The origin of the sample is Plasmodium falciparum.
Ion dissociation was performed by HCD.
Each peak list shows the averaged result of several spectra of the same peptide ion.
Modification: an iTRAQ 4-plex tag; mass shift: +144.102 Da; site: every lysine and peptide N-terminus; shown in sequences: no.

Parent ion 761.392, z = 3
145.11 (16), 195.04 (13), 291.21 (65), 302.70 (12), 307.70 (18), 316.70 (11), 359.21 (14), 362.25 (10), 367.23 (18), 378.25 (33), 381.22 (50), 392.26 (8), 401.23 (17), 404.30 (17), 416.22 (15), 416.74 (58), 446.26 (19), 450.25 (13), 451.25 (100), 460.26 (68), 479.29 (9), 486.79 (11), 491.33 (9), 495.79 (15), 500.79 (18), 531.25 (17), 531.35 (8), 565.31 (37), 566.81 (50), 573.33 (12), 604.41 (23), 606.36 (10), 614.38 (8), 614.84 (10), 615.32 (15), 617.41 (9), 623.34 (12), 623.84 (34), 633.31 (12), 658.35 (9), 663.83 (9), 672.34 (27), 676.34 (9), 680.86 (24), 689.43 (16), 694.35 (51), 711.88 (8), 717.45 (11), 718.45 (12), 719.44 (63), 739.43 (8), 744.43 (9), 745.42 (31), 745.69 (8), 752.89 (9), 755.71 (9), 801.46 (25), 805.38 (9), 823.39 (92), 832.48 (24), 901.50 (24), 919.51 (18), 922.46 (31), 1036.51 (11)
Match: KNTEASVNNNVEENYLR
Certainty: 0.99
Mods: only the fixed ones
Molecular formula: C90[13C]6H156N28[15N]2O34
Annotation: 823.39 (y6), 460.26 (b6(2+)), 416.74 (b5(2+)), 694.35 (y5), 381.22 (b4(2+)), 566.81 (b8(2+)), 565.31 (y4), 623.84 (b9(2+)), 922.46 (y7), 672.34 (b10-NH3(2+)), 832.48 (b5), 901.50 (b6-H2O), 680.86 (b10(2+)), 500.79 (b7-H2O(2+)), 919.51 (b6), 307.70 (b3-H2O(2+)), 145.11 (cleaved tag), 615.32 (b9-NH3(2+)), 316.70 (b3(2+)), 1036.51 (y8), 805.38 (y6-H2O), 676.34 (y5-H2O), 755.71 (precursor-NH3(3+)), 614.38 (b3-H2O), 531.35 (b2)